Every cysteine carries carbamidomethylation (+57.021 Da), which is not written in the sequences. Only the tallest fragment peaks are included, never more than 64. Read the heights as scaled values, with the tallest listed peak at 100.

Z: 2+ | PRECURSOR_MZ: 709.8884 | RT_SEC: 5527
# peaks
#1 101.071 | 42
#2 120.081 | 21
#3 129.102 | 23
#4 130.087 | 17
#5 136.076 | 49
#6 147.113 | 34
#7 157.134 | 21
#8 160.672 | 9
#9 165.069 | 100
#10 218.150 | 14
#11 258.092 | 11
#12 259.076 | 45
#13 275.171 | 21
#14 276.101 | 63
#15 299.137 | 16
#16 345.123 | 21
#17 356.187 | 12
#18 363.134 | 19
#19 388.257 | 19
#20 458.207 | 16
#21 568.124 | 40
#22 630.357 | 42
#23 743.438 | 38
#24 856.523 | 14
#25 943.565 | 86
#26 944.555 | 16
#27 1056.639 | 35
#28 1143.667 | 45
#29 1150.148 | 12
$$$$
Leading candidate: M[+15.9949]QSLSLLNQLGAK, probability 0.99
Formula: C60H107N17O20S | Bonds covered: 10 of 12 | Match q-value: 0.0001 | Observed mass: 1417.762 Da
Interpreted peaks: 101.071 is immonium Q, 129.102 is y1-H2O, 130.087 is y1-NH3, 147.113 is y1, 218.150 is y2, 258.092 is b2-H2O, 259.076 is b2-NH3, 275.171 is y3, 276.101 is b2, 299.137 is b3-CH4SO, 345.123 is b3-H2O, 363.134 is b3, 388.257 is y4, 458.207 is b4-H2O, 630.357 is y6, 743.438 is y7, 856.523 is y8, 943.565 is y9, 1056.639 is y10, 1143.667 is y11

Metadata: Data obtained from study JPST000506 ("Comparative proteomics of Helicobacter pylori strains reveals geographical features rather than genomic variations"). Sample details: organism: Helicobacter pylori. Digestion protease: trypsin.